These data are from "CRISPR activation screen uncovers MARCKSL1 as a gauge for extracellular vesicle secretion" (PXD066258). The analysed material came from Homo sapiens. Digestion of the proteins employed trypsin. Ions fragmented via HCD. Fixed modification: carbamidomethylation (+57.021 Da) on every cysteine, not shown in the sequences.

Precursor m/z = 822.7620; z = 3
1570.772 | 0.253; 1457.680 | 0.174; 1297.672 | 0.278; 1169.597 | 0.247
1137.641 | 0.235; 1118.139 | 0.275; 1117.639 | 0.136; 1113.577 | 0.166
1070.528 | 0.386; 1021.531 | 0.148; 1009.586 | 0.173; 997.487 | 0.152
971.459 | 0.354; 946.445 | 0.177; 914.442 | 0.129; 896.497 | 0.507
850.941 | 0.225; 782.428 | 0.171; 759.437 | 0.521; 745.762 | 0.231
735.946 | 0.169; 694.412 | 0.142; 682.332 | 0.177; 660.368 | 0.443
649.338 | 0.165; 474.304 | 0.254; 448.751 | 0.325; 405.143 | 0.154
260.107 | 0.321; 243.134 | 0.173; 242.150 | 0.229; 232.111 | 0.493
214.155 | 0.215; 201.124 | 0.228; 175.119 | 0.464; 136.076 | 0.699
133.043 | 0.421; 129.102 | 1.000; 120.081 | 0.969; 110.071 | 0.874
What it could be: {"AERPDTMLGVVCGALHVADVSLR": 0.90}
Mods: only the fixed ones
Elemental formula: C104H176N32O33S2
Cleavages seen: 11 of 22
Protein match: Acetyl-CoA carboxylase 1 (ACACA, Q13085)
Position in protein: 623-645
Taxon: Homo sapiens
Assigned peaks: y1 at 175.119; y4 at 474.304; y6 at 660.368; y7 at 759.437; y8 at 896.497; y8(2+) at 448.751; y9 at 1009.586; y11 at 1137.641; y12 at 1297.672; y12(2+) at 649.338; b8 at 914.442; b9 at 971.459; b10 at 1070.528; b11 at 1169.597; b14 at 1457.680; b15 at 1570.772; internal-SL at 201.124; internal-VC-CO at 232.111; internal-GAL at 242.150; internal-VC at 260.107; H immonium at 110.071; C(cam) immonium at 133.043